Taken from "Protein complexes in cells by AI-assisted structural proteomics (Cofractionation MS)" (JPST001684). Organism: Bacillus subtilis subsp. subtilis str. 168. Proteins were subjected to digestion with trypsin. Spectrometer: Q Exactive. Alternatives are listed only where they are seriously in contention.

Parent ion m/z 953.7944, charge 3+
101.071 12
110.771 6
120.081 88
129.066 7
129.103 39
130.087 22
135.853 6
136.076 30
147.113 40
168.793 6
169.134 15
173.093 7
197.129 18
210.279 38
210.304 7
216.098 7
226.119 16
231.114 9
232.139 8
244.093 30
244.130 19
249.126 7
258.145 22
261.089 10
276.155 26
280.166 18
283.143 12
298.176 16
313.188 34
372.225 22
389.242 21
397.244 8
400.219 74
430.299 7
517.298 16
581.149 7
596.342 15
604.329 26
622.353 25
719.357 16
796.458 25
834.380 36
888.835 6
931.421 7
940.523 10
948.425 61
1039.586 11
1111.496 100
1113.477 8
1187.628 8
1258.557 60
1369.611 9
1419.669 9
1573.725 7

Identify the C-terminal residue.
K = lysine.

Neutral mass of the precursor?
2858.361 Da, calculated as (m/z − 1.00728) × 3.

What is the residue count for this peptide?
Number of residues: 26.

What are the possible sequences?
DKGVPVTVGSVFTADQFYNDDSQIEK (0.99)

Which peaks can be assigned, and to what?
y9 (1111.50), imm(F) (120.08), b4 (400.22), y8 (948.43), y10 (1258.56), y1 (147.11), y1-H2O (129.10), y7 (834.38), int(DQ) (244.09), imm(Y) (136.08), y5 (604.33), y2 (276.16), b8 (796.46), y2-H2O (258.15), a4 (372.23), y1-NH3 (130.09), y3 (389.24), b2 (244.13), int(VP) (197.13), int(PVT-H2O) (280.17), y6 (719.36), y4 (517.30), b2-H2O (226.12), int(PVT) (298.18), b6 (596.34), int(VP-CO) (169.13), b3-H2O (283.14), imm(Q) (101.07), b11 (1039.59), int(FT-H2O) (231.11), int(VPVT) (397.24), int(SQ) (216.10), int(FT) (249.13), int(TA) (173.09)

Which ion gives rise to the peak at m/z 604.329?
The peak at m/z 604.329 is y5: the last 5 residues (SQIEK), charge 1+.

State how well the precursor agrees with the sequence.
The theoretical m/z is 953.7943, which gives an error of +0.1 ppm.

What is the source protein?
Purine nucleoside phosphorylase DeoD-type (deoD, O34925), residues 143 to 168.